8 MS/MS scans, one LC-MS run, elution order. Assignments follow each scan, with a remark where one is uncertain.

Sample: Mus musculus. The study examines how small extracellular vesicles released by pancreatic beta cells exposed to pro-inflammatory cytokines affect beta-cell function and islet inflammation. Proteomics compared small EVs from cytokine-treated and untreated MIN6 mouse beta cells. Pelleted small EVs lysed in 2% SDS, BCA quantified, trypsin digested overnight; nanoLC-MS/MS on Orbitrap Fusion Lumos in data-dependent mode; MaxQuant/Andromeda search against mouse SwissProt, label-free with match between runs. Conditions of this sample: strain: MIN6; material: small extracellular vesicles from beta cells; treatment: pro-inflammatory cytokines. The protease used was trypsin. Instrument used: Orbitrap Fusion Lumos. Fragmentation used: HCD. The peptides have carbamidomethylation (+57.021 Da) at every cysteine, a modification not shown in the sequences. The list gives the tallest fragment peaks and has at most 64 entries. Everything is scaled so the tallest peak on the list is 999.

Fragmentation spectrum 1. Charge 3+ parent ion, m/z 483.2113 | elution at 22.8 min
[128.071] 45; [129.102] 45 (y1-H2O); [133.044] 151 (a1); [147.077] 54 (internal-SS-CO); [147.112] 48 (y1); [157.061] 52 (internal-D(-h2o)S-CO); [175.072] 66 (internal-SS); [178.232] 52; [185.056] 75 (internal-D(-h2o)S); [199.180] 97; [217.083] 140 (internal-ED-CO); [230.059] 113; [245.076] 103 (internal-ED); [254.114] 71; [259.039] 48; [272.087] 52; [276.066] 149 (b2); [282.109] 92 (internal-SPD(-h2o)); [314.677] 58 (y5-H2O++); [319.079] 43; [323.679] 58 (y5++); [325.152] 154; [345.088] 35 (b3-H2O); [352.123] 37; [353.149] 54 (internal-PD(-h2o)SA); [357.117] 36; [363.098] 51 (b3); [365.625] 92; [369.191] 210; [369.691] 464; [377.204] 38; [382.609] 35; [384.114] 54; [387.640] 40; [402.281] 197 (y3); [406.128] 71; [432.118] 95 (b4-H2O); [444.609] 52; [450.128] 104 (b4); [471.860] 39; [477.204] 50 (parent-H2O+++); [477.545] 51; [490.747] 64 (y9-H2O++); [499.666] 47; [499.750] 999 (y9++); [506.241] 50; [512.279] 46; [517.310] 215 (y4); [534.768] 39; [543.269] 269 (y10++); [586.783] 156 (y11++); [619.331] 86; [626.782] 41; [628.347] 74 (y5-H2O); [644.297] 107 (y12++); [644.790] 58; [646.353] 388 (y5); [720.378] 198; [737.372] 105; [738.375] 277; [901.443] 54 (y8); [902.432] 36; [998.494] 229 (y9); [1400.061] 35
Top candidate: CDSSPD(-h2o)SAEDVRK, probability 50% / CDSSPDS(-h2o)AEDVRK, probability 35%
Localization is not certain.
Protein match: Alpha-2-HS-glycoprotein (AHSG, P12763); Precursor neutral mass: 1446.612 Da

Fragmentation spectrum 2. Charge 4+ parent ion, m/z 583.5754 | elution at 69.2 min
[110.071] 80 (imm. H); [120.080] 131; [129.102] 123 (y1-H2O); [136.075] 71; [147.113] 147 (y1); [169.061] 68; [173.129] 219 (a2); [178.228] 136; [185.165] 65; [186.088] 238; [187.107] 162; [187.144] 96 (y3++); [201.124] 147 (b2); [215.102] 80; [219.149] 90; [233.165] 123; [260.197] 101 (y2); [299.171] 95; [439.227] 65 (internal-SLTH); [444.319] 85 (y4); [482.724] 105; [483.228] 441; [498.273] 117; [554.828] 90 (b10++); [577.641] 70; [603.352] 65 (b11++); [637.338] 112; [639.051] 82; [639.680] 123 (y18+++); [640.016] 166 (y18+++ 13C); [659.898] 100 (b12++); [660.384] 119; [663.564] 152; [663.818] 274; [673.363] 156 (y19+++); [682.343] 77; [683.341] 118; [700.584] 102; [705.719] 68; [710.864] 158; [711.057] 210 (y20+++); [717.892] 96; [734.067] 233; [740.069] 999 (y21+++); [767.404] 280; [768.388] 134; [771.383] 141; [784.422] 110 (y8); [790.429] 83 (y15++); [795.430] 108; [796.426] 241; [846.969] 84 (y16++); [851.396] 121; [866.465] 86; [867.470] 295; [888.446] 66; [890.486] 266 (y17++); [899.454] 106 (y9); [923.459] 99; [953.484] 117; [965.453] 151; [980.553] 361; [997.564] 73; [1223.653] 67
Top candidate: ISLTHSLTRVPINDGN(-nh3)GEAILK, probability 65%
Precursor neutral mass: 2330.272 Da

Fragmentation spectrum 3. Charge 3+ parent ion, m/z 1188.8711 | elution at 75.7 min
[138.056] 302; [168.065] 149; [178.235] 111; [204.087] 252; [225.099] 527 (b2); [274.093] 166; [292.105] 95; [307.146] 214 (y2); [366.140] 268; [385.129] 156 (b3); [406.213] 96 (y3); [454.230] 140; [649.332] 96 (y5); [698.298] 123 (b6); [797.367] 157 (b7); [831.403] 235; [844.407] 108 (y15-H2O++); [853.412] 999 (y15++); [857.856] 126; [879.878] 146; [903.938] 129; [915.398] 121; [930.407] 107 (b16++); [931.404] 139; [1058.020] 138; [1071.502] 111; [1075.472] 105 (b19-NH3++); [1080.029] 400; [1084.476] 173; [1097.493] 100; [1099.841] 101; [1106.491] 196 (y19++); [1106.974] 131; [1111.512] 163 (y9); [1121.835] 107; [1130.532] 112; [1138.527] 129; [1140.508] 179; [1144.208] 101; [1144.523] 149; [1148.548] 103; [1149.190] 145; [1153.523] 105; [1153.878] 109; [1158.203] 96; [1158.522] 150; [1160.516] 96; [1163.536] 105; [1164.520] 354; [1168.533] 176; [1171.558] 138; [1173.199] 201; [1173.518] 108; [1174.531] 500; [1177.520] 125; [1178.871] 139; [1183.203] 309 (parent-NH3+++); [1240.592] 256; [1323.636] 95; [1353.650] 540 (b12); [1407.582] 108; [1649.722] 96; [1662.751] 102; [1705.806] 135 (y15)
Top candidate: SHCIAEVEKDAIPENLPPLTADFAEDKDVCK plus an iron(III) ion in place of three protons (+52.911 Da), site not determined, probability 40%
Precursor neutral mass: 3563.591 Da

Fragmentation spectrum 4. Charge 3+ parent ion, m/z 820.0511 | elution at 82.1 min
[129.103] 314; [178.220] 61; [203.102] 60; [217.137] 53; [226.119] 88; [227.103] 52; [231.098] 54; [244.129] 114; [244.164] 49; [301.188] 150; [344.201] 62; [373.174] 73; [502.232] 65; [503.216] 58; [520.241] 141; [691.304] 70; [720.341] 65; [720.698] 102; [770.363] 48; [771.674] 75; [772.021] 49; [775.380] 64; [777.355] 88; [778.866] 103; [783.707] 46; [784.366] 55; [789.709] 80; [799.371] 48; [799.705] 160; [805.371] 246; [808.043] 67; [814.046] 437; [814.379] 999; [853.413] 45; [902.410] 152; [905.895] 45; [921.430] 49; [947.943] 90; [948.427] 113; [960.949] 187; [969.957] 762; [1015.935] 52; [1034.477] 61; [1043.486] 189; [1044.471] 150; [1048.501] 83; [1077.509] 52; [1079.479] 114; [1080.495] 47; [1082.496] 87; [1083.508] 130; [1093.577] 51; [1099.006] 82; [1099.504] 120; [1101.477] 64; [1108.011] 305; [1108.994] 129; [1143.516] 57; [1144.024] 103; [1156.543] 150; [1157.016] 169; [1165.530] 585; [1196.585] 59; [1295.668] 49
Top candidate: unidentified
Precursor neutral mass: 2457.131 Da

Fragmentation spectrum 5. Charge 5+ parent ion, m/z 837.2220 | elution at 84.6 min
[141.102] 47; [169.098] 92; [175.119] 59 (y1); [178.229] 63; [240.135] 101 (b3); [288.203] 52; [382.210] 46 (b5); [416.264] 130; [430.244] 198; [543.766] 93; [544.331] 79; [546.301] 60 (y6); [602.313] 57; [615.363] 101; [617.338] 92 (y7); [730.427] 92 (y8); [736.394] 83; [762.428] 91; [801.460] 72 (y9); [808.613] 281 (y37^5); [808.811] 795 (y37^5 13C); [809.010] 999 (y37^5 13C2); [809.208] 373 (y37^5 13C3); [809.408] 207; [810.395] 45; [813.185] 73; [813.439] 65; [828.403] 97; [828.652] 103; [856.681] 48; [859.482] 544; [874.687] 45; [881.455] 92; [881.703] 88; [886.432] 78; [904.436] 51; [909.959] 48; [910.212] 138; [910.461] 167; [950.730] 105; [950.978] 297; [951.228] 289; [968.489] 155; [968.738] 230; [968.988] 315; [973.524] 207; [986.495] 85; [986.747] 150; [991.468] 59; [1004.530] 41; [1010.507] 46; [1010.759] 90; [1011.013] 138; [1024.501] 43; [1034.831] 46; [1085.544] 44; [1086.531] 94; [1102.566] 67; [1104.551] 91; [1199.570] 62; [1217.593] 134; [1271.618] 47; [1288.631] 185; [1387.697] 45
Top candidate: AAPAAYDASDTHLQILGKPVMERWETPYMHALAAAAASR at M+1, probability 55%
Precursor neutral mass: 4181.074 Da (M+1 peak)

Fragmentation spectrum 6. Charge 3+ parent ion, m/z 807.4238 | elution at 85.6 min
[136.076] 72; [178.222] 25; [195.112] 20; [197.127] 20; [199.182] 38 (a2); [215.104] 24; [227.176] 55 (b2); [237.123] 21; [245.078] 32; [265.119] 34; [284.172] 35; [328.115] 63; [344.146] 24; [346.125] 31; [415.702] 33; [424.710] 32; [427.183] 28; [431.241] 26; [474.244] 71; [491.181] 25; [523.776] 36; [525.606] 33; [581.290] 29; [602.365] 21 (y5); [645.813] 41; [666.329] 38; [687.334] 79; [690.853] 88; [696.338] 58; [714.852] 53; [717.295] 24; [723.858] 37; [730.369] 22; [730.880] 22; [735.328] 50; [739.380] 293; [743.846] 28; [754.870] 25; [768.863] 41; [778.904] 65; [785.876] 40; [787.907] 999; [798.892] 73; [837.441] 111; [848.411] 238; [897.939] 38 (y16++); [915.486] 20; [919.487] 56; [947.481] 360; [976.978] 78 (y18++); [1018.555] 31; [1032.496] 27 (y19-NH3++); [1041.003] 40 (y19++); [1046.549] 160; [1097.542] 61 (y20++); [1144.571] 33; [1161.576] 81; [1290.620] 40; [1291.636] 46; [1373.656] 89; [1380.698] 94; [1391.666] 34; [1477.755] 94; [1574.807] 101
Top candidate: ILLQGTPVAQMTEDAIDGERLK with a sodium ion in place of a proton (+21.982 Da); the site is not settled, probability 40%
Precursor neutral mass: 2419.250 Da

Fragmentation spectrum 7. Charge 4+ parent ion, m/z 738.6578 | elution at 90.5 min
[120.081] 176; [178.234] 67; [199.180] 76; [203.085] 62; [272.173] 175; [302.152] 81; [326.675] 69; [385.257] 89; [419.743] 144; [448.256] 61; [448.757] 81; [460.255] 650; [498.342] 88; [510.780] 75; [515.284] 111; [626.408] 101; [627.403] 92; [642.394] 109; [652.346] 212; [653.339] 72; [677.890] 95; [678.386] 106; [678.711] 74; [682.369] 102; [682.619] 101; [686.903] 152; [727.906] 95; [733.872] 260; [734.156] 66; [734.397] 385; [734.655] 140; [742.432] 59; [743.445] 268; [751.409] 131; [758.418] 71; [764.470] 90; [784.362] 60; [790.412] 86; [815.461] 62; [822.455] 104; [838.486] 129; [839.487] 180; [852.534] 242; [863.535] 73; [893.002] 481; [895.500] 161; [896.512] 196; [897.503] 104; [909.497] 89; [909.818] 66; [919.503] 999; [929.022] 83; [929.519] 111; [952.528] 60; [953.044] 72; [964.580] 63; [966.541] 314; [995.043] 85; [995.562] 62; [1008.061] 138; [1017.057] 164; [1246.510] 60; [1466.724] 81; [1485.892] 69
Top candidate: no confident match
Precursor neutral mass: 2950.602 Da

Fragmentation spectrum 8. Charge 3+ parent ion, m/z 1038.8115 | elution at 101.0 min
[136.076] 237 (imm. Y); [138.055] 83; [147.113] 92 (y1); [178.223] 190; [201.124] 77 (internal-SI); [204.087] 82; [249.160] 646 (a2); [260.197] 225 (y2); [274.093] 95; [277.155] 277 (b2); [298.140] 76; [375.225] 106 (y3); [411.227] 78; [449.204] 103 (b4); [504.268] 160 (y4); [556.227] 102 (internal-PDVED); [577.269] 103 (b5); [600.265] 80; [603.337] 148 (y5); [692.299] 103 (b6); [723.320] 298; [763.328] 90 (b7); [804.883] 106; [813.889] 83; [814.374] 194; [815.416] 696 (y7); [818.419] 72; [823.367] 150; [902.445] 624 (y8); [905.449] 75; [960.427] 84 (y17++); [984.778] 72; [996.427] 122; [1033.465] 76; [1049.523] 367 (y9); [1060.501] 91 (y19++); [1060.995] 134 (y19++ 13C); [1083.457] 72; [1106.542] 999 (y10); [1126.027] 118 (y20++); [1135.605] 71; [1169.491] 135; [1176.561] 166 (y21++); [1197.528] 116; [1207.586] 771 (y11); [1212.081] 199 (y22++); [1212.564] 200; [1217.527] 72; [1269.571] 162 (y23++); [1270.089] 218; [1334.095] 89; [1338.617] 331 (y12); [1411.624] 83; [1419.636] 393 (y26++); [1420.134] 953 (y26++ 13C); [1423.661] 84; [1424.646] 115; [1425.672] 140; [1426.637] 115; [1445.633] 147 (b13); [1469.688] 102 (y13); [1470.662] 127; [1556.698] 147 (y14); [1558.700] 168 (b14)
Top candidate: YLGDQDATMSILDISMMTGFSPDVEDLK and a sodium ion in place of a proton (+21.982 Da), position not fixed by the fragments, probability 90%
Protein match: Complement C3 (C3, Q2UVX4); Precursor neutral mass: 3113.413 Da